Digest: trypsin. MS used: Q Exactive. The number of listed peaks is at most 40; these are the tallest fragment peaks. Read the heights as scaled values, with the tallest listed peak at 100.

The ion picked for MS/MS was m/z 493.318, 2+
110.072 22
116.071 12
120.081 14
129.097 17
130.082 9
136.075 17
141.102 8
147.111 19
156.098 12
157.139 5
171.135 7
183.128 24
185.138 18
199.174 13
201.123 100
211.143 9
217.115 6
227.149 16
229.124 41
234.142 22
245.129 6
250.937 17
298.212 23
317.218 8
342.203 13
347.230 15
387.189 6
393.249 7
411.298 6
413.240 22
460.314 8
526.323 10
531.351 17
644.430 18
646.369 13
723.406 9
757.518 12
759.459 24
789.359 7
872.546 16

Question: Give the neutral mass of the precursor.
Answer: Neutral mass: 984.621 Da; formula: (m/z − 1.00728) × 2.

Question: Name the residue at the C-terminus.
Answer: Lysine [K].

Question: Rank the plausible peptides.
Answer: IDILALISK
Confidence: near certain
Lower-ranked matches: nothing close

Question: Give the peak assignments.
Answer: 147.111 [y(1)] | 201.123 [a(2)] | 217.115 [y(2)-NH3] | 234.142 [y(2)] | 298.212 [int(ILA)] | 342.203 [b(3)] | 347.230 [y(3)] | 411.298 [int(ILAL)] | 413.240 [int(DILA)] | 460.314 [y(4)] | 526.323 [b(5)] | 531.351 [y(5)] | 644.430 [y(6)] | 757.518 [y(7)] | 872.546 [y(8)]

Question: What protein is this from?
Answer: Single-stranded-DNA-specific exonuclease RecJ (recJ, A0A5T0XVI4), residues 361 to 369; number of other genes with the same peptide: 1.